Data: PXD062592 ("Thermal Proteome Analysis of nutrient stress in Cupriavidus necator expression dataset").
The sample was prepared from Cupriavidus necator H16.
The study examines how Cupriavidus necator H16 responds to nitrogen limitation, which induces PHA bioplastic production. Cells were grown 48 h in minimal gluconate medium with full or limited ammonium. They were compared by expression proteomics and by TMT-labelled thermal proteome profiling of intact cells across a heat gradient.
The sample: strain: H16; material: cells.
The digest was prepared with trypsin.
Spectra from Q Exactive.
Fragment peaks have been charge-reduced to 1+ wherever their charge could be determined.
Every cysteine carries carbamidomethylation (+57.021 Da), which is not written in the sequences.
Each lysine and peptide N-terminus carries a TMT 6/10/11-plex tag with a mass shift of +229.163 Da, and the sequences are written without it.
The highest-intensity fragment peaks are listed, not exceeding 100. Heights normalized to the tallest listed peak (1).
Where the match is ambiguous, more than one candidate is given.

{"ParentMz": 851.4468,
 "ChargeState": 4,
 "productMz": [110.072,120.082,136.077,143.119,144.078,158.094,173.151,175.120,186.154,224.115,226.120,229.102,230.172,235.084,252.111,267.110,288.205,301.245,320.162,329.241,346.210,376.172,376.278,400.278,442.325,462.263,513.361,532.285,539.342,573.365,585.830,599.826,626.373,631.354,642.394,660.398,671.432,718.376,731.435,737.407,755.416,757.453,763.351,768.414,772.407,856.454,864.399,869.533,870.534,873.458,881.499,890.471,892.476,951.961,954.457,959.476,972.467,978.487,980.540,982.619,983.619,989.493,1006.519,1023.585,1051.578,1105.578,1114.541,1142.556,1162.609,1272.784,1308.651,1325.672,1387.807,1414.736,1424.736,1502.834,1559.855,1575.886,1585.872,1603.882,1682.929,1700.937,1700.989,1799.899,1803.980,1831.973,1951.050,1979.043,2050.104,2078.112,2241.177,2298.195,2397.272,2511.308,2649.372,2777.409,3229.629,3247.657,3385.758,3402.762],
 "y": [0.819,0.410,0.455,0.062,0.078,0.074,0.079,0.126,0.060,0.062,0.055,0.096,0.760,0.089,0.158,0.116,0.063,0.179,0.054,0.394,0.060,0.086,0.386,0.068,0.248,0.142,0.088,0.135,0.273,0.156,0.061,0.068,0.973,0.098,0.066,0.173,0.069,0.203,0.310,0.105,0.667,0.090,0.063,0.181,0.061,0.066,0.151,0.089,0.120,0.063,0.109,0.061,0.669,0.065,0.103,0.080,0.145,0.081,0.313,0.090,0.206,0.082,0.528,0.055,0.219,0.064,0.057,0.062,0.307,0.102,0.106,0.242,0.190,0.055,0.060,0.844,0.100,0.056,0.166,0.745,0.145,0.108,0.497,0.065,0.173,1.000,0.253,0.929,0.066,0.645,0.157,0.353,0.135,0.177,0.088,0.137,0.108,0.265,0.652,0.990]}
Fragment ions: 110.07 (Imm-H), 120.08 (Imm-F), 136.08 (Imm-Y), 224.12 (int NH-CO), 229.10 (int PM), 230.17 (tag ion), 252.11 (int NH), 267.11 (int HE), 301.25 (a1), 320.16 (int VYG), 329.24 (b1), 376.17 (int PMF), 376.28 (y1), 442.33 (b2), 539.34 (y2), 573.37 (b3), 626.37 (y3), 660.40 (b4), 731.44 (b5), 737.41 (y4-H2O), 755.42 (y4), 772.41 (int PSKDD), 873.46 (int PSKDDT), 892.48 (y5), 989.49 (y6-NH3), 1006.52 (y6), 1105.58 (y7), 1162.61 (y8), 1272.78 (b8), 1308.65 (y9-NH3), 1325.67 (y9), 1387.81 (b9), 1424.74 (y10), 1502.83 (b10), 1575.89 (a11), 1585.87 (b11-H2O), 1603.88 (b11), 1682.93 (b12-H2O), 1700.94 (b12), 1799.90 (y13), 1803.98 (a13), 1831.97 (b13), 1951.05 (a14), 1979.04 (b14), 2078.11 (b15), 2241.18 (b16), 2298.20 (b17), 2397.27 (b18), 2511.31 (b19), 2777.41 (b21), 3402.76 (prec)
Candidate sequences:
1. VIMSAPSKDDTPMFVYGVNHESYK [0.99]
Elemental formula: C145[13C]12H243N32[15N]3O44S2
Theoretical neutral mass: 3401.7608 Da
Mass error: -0.8 ppm
Cleavages seen: 21 of 23
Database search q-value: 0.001